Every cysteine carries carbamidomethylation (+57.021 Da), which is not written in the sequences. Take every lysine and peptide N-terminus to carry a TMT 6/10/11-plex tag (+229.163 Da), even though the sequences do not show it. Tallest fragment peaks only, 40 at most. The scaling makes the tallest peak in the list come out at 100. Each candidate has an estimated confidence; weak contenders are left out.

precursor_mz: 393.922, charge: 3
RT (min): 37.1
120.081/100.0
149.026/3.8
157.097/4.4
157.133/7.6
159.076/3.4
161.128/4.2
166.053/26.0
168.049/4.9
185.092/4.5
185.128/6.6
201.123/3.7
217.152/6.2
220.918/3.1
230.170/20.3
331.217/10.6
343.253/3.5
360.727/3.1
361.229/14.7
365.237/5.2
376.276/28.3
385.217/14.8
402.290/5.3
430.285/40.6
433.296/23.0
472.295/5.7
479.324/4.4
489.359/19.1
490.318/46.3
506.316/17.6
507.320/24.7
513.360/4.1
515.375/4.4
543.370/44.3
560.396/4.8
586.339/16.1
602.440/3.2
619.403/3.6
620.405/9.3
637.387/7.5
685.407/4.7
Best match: TVLFGGK, 0.99
Elemental formula: C50[13C]8H96N10[15N]2O13
Matched intensity: 59%
Protein's organism: Oceanidesulfovibrio marinus
Neutral mass: 1178.744 Da
Order taken from the database: none
Fragment assignments: 376.28 y1, 433.30 y2, 217.15 y2^2+, 490.32 y3, 637.39 y4, 331.22 b1, 430.29 b2, 543.37 b3, 402.29 a2, 515.38 a3, 120.08 immonium F, 230.17 cleaved tag

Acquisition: The sample was obtained from Oceanidesulfovibrio marinus. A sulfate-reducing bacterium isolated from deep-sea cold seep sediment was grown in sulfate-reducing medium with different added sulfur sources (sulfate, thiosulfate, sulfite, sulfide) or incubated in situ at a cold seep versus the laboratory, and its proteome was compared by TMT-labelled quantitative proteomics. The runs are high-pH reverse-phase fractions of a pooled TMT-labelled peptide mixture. Recorded for this sample: run type: fraction series; strain: CS1; material: cells. The enzyme used for digestion was trypsin. Spectra were recorded on Q Exactive Plus using HCD fragmentation.